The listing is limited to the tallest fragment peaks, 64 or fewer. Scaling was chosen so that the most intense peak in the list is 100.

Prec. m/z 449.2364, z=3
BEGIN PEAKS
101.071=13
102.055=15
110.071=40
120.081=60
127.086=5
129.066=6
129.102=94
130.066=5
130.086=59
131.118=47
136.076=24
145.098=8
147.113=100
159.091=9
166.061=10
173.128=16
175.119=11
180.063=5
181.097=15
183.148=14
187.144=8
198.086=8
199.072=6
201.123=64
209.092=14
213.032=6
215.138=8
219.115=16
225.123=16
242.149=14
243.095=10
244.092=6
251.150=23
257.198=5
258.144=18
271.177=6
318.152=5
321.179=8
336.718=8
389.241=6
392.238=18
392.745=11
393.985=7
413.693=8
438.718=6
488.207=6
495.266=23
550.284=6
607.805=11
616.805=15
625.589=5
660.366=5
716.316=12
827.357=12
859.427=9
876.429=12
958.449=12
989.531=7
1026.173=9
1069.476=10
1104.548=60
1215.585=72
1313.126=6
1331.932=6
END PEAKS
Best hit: LQDLTDRDLEK (confident)
Mods: none | Elemental formula: C56H96N16O22 | Calculated monoisotopic mass: 1344.6885 Da | Error: -0.8 ppm | Matched intensity: 49% | From protein: Hypoxia up-regulated protein 1 (hyou1, Q7ZUW2) | Protein positions: 704-714 | Protein's organism: Danio rerio | Order taken from the database: T5-D6, R7-D8, L9-E10
Fragment ions:
BEGIN PEAKS
101.071=13 immonium Q
102.055=15 immonium E
110.071=40 none
120.081=60 none
127.086=5 none
129.066=6 none
129.102=94 y1-H2O
130.066=5 y2-NH3(2+)
130.086=59 y1-NH3
131.118=47 none
136.076=24 none
145.098=8 none
147.113=100 y1
159.091=9 none
166.061=10 none
173.128=16 none
175.119=11 none
180.063=5 none
181.097=15 none
183.148=14 none
187.144=8 none
198.086=8 none
199.072=6 none
201.123=64 none
209.092=14 none
213.032=6 none
215.138=8 none
219.115=16 none
225.123=16 b2-NH3
242.149=14 b2
243.095=10 none
244.092=6 none
251.150=23 none
257.198=5 none
258.144=18 y2-H2O
271.177=6 none
318.152=5 none
321.179=8 none
336.718=8 none
389.241=6 y3
392.238=18 none
392.745=11 none
393.985=7 none
413.693=8 none
438.718=6 y7(2+)
488.207=6 TDRD internal
495.266=23 y8(2+)
550.284=6 none
607.805=11 y10-H2O(2+)
616.805=15 y10(2+)
625.589=5 none
660.366=5 y5
716.316=12 none
827.357=12 none
859.427=9 y7-NH3
876.429=12 y7
958.449=12 none
989.531=7 y8
1026.173=9 none
1069.476=10 none
1104.548=60 y9
1215.585=72 y10-NH3
1313.126=6 none
1331.932=6 none
END PEAKS

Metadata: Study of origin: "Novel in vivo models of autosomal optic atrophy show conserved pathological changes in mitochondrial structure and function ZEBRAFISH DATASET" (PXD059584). The sample was taken from Danio rerio. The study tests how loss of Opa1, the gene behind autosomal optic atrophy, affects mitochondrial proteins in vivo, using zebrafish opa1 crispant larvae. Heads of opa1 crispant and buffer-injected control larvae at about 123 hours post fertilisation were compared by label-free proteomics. Sample details: material: larval heads. enzyme=trypsin. Acquisition was done on Q Exactive. The software merged each recognised isotope cluster into one peak at charge 1.